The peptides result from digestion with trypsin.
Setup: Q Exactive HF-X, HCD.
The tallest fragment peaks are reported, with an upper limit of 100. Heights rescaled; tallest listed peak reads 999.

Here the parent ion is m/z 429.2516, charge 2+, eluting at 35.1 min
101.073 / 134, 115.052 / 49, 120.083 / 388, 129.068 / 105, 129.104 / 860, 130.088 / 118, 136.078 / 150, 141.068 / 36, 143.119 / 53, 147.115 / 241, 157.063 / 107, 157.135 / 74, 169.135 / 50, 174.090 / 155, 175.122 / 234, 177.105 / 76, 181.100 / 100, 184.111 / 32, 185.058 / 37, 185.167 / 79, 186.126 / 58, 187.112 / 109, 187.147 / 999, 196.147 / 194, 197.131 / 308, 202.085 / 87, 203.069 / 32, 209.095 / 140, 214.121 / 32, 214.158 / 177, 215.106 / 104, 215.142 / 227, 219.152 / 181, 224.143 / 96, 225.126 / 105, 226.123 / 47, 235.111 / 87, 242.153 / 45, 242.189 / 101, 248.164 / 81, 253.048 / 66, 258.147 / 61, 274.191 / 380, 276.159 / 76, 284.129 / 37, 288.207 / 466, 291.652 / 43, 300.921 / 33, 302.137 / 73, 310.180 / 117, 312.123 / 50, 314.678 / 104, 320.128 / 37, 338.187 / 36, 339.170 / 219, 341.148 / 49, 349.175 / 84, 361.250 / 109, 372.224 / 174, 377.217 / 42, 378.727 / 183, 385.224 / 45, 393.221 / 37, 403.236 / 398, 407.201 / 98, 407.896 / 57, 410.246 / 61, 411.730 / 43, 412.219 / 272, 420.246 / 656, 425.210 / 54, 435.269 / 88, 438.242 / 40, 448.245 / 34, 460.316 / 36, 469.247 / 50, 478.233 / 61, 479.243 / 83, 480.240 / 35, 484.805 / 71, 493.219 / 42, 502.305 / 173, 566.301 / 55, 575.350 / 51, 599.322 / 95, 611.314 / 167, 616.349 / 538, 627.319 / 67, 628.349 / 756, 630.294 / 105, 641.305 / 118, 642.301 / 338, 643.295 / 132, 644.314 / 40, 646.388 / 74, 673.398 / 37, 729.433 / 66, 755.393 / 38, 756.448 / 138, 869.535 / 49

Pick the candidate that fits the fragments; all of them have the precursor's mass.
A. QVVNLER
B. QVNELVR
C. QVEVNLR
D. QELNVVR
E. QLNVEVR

E, peptide QLNVEVR. Matching b and y ions: 2 for A, 3 for B, 3 for C, 3 for D and 7 for E.

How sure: very high, 99%
Ions assigned:
ion	m/z
a1	101.073
y1	175.122
a2	214.158
b2-H2O	224.143
b2-NH3	225.126
b2	242.153
y2	274.191
b3-H2O	338.187
b3-NH3	339.170
y3-H2O	385.224
y3	403.236
parent-H2O^2	420.246
b4-NH3	438.242
y4	502.305
b5-H2O	566.301
y5-NH3	599.322
y5	616.349
y6	729.433
Probable second peptide in the scan: NPADVLTK, 2+, precursor 429.25. Ions: y1 147.115, y2 248.164, y3 361.250, y4 460.316, y5 575.350, y6 646.388